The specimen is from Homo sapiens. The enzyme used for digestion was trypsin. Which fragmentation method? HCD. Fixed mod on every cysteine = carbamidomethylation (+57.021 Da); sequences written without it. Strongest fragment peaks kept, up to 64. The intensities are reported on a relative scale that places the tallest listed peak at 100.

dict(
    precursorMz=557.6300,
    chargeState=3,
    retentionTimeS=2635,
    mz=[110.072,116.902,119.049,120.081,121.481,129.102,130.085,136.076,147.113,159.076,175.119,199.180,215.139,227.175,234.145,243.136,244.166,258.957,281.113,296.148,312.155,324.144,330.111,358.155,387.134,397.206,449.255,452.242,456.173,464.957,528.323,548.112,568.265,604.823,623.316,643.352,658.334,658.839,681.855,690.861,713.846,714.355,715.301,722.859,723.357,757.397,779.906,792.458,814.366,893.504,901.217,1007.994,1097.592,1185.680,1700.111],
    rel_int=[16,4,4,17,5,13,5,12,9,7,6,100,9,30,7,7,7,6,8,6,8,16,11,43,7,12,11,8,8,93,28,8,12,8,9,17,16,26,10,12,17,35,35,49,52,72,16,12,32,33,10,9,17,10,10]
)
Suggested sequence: IIEAM(ox)GFTGPLKYSK
Estimated confidence: 90%
Chemical formula: C77H123N17O22S
Theoretical neutral mass: 1669.8749 Da
Precursor error: -4.0 ppm
Observed mass: 1669.868 Da
Stretches of unproven order: A4-M5, G6-F7, G9-K12
Peaks accounted for: a2 at 199.18, y13 2+ isotope at 723.36, y13 2+ at 722.86, y8 at 893.50, b2 at 227.18, y10 at 1097.59, Imm-F at 120.08, y13-H2O 2+ at 713.85, y12 2+ at 658.33, y1-H2O at 129.10, y7 at 792.46, y13-CH4SO 2+ at 690.86, Imm-Y at 136.08, y3 at 397.21, y1 at 147.11, y2 at 234.15, y1-NH3 at 130.09